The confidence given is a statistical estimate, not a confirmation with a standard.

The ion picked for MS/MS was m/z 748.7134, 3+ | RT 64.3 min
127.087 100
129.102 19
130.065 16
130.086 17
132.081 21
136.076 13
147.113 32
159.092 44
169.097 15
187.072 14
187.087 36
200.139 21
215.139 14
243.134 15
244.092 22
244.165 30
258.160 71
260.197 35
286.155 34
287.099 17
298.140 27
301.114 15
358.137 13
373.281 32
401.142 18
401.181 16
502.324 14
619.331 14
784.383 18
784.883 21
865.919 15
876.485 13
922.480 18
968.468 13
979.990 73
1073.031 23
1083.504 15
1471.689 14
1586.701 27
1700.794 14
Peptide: VWDLDRPLEEDC(+57.02)TLELLK [almost certain]
Modified residues: carbamidomethylation on C12
Chemical formula: C99H158N24O33S
Calculated monoisotopic mass: 2243.1144 Da
Matched intensity: 47%
Bonds covered: 8 of 17
Protein: Threonine--tRNA ligase 1, cytoplasmic (TARS1, P26639)
Position in protein: 126-143
Species: Homo sapiens
Precursor neutral mass: 2243.118 Da
Order taken from the database: L4-D11, C12-L14
Interpreted peaks: 129.102 y1-H2O, 130.086 y1-NH3, 147.113 y1, 159.092 imm(W), 215.139 int. TL, 243.134 int. LE, 258.160 a2, 260.197 y2, 286.155 b2, 373.281 y3, 401.181 b3, 502.324 y4, 876.485 y7, 922.480 y15 2+, 979.990 y16 2+, 1073.031 y17 2+

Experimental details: Species: Homo sapiens. Recorded for this sample: clinical group: histologically normal; time: adult; material: monocytes; extract: basic reversed-phase peptide fractionation; method: basic reversed-phase fractionation, LTQ Orbitrap Elite; fraction: 13. Peptide fragmentation: HCD.